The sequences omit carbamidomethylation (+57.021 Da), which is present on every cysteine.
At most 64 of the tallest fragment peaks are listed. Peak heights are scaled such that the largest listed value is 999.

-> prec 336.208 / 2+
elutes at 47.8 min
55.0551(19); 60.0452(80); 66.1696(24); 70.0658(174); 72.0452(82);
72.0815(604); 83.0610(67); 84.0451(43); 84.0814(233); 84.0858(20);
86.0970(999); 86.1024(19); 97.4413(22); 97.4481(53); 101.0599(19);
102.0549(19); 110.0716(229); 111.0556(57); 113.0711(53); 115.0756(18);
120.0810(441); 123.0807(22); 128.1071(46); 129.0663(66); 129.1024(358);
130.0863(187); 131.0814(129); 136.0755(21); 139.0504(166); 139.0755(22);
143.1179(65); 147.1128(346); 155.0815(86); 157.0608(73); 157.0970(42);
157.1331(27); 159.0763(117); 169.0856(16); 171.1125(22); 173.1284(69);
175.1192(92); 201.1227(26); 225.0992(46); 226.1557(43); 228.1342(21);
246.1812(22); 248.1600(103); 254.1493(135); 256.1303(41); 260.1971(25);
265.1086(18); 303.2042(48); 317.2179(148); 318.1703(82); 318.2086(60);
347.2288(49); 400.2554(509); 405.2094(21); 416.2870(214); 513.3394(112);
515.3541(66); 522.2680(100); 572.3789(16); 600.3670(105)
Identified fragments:
  147.1128 y1 +K
  246.1812 y2 +V
  303.2042 y3 +G
  400.2554 y4 +P
  513.3394 y5 +L
  600.3670 y6 +S
  159.0763 b2 +AS
  129.1024 y1-H2O
  130.0863 y1-NH3
  254.1493 b3-H2O
  131.0814 a2
  155.0815 internal-PG
  157.0970 internal-GV
  173.1284 internal-SL-CO
  201.1227 internal-SL
  60.0452 imm(S)
  70.0658 imm(P)
  72.0815 imm(V)
  84.0814 imm(K-NH3)
  86.0970 imm(L/I)
Match: ASLPGVK, probability 99%
Molecular formula: C30H54N8O9; Calculated monoisotopic mass: 670.4014 Da; Explained intensity: 60%; Cleavages seen: 6 of 6; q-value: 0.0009; From protein: Elongation factor 1-beta (Eef1b, O70251); Order not fixed by the main ion series: none

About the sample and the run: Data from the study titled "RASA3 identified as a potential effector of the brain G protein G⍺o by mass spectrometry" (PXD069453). The sample was prepared from Mus musculus. The peptides result from digestion with trypsin. Instrument = Q Exactive Plus; fragmentation = HCD.